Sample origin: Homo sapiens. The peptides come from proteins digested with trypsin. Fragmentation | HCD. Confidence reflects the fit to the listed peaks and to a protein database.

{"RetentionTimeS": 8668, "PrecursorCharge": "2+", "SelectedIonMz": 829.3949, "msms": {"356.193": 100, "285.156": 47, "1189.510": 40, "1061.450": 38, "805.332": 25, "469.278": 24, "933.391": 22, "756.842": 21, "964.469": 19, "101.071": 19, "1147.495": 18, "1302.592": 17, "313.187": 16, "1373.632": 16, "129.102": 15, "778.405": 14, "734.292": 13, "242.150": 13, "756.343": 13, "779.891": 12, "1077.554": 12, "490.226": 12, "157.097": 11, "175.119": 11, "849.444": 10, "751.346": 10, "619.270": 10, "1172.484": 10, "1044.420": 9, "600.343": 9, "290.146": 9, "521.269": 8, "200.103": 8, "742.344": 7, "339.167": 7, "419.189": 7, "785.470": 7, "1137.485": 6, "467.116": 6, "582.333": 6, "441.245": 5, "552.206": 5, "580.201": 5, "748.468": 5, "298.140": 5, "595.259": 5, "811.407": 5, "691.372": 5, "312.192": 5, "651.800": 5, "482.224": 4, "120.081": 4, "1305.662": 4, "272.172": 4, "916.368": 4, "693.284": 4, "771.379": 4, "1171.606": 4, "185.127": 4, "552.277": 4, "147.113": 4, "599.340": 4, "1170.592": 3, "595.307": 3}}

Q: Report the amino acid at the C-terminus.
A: R = arginine.

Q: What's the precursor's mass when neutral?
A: 1656.775 Da, from (m/z − 1.00728) × 2.

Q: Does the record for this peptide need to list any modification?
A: Yes, report carbamylation on the N-terminus.

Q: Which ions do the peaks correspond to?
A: y1 +R 175.119; y2 +D 290.146; y3 +E 419.189; y4 +A 490.226; y5 +E 619.270; y6 +D 734.292; y7 +A 805.332; y8 +Q 933.391; y9 +Q 1061.450; y10 +Q 1189.510; y10++ 595.259; y11 +L 1302.592; y11++ 651.800; y12 +A 1373.632; y13++ +Q 751.346; b1 +(carb)-I 157.097; b2 +Q 285.156; b3 +A 356.193; b4 +L 469.278; y8-NH3 916.368; y9-NH3 1044.420; y10-NH3 1172.484; y13-H2O++ 742.344; b3-NH3 339.167; a1 129.102; int AL 185.127; int QA 200.103; int LQ 242.150; int QAL 313.187; int QALQ 441.245; imm Q 101.071

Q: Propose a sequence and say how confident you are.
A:
* (carb)-IQALQQQADEAEDR [99%]

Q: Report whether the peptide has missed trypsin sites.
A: None were missed.

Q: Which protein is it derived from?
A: Tropomyosin alpha-4 chain (TPM4, P67936), residues 14 to 27.